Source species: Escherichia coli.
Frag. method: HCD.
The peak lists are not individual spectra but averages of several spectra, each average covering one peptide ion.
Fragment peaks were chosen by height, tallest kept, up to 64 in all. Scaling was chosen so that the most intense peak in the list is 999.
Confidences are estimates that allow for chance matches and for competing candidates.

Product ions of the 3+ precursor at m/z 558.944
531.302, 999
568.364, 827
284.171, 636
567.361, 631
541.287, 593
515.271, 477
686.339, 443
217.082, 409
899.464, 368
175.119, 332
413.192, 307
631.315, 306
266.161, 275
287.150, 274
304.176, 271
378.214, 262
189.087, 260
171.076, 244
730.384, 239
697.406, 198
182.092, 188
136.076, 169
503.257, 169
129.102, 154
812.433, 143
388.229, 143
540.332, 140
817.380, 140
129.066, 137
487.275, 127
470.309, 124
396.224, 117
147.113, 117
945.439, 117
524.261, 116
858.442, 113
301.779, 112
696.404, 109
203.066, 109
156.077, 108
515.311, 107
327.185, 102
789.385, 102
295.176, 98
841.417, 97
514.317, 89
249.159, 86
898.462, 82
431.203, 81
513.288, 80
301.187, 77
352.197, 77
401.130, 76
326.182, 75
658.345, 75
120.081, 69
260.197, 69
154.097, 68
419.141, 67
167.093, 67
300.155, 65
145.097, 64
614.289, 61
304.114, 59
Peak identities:
- y1, 175.119
- y3, 388.229
- y4, 503.257
- y5-NH3, 614.289
- y5, 631.315
- a7, 658.345
- b7, 686.339
- y6, 730.384
- a8, 789.385
- b8, 817.380
- y7-NH3, 841.417
- y7, 858.442
- b9, 945.439
Possible peptides:
#1 RIAAGC(+57.02)GMQVQDVNR [very strong]
Modified residues: carbamidomethylation on C6
Formula: C66H115N25O22S2
Calculated mass: 1673.8090 Da
Explained intensity: 18%
Source protein: Signal recognition particle protein (ffh, P0AGD7)
Protein positions: 401-415
Species: Escherichia coli
Order taken from the database: R1-G7, V13-N14